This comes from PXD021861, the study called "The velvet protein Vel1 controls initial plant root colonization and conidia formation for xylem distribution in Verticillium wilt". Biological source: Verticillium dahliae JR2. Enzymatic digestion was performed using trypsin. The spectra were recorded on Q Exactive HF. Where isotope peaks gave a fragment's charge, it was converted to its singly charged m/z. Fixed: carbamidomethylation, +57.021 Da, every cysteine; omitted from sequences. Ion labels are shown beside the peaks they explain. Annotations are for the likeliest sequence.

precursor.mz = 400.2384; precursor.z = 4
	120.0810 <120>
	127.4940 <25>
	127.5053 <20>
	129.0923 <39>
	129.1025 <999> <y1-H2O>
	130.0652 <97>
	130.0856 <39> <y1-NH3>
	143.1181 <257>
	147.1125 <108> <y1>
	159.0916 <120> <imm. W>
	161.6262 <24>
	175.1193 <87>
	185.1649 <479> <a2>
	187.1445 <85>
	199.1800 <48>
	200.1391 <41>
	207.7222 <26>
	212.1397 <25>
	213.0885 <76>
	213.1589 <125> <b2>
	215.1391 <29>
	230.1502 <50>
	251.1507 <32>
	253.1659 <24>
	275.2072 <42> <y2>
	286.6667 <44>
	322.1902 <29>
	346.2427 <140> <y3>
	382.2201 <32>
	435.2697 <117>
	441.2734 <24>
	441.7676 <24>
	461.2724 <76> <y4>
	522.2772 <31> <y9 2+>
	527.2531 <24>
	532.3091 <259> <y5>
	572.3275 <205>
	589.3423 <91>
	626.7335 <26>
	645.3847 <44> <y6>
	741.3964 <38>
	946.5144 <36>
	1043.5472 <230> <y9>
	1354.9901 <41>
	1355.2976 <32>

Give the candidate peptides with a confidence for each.
IVLTKPDWLADAKK
Posterior probability: 0.99

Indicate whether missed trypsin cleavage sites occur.
1, located after K13.

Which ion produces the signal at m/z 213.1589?
Identity of m/z 213.1589: b2 - the first 2 residues (IV), charge 1+.

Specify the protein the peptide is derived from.
asparagine--tRNA ligase (VDGE_06363, A0A444S0I9), residues 128 to 141; the same sequence is also encoded elsewhere (other genes: 1).

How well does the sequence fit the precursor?
The theoretical m/z is 400.2383, which gives an error of +0.4 ppm.